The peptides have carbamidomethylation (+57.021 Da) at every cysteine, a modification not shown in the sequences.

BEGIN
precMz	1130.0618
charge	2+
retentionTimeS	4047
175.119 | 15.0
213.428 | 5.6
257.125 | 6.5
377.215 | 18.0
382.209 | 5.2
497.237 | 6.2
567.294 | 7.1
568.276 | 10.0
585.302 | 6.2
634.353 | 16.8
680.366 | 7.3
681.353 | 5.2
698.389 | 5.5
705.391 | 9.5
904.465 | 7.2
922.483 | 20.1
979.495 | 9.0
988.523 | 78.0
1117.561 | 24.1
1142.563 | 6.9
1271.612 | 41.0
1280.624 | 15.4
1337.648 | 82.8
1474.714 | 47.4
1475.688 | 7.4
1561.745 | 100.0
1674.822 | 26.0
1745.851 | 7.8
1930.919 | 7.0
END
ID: GTGIANAISHGYEPWAGSITTR, probability 99%
Calculated mass: 2258.1080 Da
Share of listed intensity explained: 98%
Bonds covered: 13 of 21
Protein: Translational GTPase TypA (typA, A0ACD4B2Q7)
Precursor neutral mass: 2258.109 Da
Fragment ions: y1 = 175.119 | internal ANA = 257.125 | y3 = 377.215 | b5-H2O = 382.209 | b6-NH3 = 497.237 | b7-H2O = 567.294 | b7-NH3 = 568.276 | b7 = 585.302 | y6 = 634.353 | b8-H2O = 680.366 | b8-NH3 = 681.353 | b8 = 698.389 | y7 = 705.391 | b10-H2O = 904.465 | b10 = 922.483 | b11 = 979.495 | y9 = 988.523 | y10 = 1117.561 | b12 = 1142.563 | b13 = 1271.612 | y11 = 1280.624 | y12 = 1337.648 | y13 = 1474.714 | y14 = 1561.745 | y15 = 1674.822 | y16 = 1745.851 | y18 = 1930.919

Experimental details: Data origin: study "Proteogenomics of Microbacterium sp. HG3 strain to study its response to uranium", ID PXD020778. Species sampled: Microbacterium sp. Sample conditions: strain: HG3. The protease here was trypsin. Analysis was carried out on Q Exactive HF.